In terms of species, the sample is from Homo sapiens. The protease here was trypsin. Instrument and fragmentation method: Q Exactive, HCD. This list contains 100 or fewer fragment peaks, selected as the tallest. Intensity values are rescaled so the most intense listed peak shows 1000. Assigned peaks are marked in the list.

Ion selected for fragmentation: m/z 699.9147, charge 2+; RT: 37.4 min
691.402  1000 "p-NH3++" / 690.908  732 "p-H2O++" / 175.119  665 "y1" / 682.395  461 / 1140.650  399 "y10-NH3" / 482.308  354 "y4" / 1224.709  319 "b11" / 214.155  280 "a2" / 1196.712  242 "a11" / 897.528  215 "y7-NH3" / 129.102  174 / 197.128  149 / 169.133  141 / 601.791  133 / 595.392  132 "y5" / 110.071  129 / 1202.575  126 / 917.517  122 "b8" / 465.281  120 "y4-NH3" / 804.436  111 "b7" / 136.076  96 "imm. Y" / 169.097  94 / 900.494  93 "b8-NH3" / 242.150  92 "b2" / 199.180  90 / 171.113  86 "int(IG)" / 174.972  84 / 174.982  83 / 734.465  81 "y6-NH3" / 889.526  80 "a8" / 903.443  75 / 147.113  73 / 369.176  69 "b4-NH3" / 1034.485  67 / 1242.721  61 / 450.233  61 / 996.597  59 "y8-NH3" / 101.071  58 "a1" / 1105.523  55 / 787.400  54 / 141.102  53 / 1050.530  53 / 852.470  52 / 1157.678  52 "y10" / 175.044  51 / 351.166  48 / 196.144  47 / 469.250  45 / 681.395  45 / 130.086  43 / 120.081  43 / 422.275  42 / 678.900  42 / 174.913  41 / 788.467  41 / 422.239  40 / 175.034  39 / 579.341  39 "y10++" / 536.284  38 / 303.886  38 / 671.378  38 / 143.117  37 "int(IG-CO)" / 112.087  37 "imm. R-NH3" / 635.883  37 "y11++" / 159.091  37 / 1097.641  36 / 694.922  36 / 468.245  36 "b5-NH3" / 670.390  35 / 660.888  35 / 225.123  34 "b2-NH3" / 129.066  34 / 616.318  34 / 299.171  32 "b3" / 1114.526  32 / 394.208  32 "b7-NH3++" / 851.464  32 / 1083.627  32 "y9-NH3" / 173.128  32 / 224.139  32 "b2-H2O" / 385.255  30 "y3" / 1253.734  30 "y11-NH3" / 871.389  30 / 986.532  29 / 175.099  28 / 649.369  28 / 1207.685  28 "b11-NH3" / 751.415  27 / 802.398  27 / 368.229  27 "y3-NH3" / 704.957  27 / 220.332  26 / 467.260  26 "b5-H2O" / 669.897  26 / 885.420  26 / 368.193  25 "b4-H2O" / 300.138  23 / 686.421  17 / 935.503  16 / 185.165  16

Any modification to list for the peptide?
No reportable modification.

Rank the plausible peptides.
{"QIGSVYRLPPLR": "high"}